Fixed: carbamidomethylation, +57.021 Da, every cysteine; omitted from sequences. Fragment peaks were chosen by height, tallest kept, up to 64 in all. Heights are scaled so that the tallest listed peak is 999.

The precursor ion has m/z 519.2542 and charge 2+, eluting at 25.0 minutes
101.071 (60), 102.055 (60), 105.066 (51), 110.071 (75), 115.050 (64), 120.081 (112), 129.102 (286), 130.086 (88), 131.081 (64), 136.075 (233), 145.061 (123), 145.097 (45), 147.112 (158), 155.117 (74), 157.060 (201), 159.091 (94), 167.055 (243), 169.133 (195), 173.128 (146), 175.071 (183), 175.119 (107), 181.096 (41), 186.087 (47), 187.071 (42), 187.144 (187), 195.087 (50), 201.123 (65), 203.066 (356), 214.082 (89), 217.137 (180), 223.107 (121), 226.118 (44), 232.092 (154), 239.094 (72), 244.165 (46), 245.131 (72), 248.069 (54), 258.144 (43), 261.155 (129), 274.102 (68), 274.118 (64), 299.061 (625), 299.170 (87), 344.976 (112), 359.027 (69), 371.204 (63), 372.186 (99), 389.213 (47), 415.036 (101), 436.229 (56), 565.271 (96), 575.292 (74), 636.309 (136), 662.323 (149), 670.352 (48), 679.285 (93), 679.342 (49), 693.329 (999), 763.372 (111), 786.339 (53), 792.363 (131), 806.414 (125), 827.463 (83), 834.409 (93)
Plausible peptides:
* SGSIGAENFR (very strong, 99%)
Chemical formula: C43H68N14O16
Monoisotopic mass: 1036.4938 Da
Precursor error: +0.1 ppm
Explained intensity: 26%
Bond coverage: 7 of 9
Order not fixed by the main ion series: S1-G2, N8-F9
Annotation:
175.119: y1 +R
436.229: y3 +NF
565.271: y4 +E
636.309: y5 +A
693.329: y6 +G
806.414: y7 +I
145.061: b2 +SG
232.092: b3 +S
214.082: b3-H2O
258.144: internal GSI
102.055: immonium E
120.081: immonium F

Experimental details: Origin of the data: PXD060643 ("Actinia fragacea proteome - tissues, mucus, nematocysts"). Sampled organism(s): Actinia fragacea. Sample details: material: nematocysts; extract: SDT buffer protein extract, trypsin digest. Digestion enzyme: trypsin. MS/MS acquired on Q Exactive HF.